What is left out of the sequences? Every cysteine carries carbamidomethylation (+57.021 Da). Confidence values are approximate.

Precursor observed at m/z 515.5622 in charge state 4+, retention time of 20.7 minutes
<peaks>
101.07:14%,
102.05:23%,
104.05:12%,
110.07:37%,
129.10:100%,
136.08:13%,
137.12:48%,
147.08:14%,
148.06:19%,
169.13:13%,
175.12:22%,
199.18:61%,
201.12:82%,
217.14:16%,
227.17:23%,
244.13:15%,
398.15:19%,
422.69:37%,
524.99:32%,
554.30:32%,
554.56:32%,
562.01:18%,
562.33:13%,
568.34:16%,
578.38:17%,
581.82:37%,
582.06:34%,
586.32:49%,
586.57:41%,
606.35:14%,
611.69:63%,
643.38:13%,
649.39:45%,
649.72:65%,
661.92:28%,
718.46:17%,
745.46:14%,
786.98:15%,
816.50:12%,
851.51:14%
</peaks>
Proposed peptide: ILMEHIHKLKADKARKK
Confidence: firm, 99%
Modified residues: none; Chemical formula: C92H163N29O22S; Matched intensity: 49%; Residues the ladder does not order: H7-K10, D12-K17
Explained peaks: y6 = 745.46; y7 = 816.50; y11++ = 661.92; y12++ = 718.46; y13++ = 786.98; y13+++ = 524.99; y14++ = 851.51; y15+++ = 611.69; y16+++ = 649.39; b2 = 227.17; y1-H2O = 129.10; a2 = 199.18; internal-MEH = 398.15; E immonium = 102.05; M immonium = 104.05; H immonium = 110.07; y16+++ 13C = 649.72

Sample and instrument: Origin (species): Homo sapiens. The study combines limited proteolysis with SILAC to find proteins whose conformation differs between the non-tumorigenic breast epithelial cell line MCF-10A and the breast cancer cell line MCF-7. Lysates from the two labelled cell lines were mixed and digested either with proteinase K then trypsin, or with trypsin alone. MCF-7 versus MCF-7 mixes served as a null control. Sample conditions: material: cell lysate; method: SILAC, Q Exactive; silac pair: MCF-10A vs MCF-7. Digest: trypsin. The technique used to fragment the peptides was HCD.